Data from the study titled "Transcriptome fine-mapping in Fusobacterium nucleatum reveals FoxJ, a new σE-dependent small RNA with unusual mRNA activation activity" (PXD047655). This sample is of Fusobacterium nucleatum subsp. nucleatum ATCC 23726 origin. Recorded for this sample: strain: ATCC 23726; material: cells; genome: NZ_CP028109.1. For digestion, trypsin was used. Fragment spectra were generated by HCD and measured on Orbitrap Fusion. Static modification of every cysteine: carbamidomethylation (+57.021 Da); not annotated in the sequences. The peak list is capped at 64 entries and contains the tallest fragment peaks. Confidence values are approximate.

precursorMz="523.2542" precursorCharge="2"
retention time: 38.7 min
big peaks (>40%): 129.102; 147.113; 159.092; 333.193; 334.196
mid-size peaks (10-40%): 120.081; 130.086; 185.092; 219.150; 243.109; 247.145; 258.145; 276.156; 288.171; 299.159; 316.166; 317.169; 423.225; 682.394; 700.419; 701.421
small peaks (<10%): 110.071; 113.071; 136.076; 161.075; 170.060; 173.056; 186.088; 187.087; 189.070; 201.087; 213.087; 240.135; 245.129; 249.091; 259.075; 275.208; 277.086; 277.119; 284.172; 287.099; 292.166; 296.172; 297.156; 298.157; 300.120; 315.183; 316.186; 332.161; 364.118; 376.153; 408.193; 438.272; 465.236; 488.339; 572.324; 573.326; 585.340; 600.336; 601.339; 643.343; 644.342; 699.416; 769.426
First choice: M[+15.9949]ESPFYKK
Assignment confidence: almost certain, 99%
Formula: C48H72N10O14S
Calculated mass: 1044.4950 Da
Precursor error: -1.1 ppm
Intensity explained: 30%
Species: Fusobacterium nucleatum
Measured neutral mass: 1044.494 Da
Order taken from the database: M1-E2
Peak labels: y1 (147.113); y2 (275.208); y3 (438.272); y4 (585.340); y5 (682.394); y6 (769.426); b2 (277.086); b3 (364.118); y1-18 (129.102); y1-17 (130.086); b2-64 (213.087); b2-18 (259.075); b3-64 (300.120); a2 (249.091); int SPF (332.161); int PFY (408.193); immonium F (120.081); immonium Y (136.076)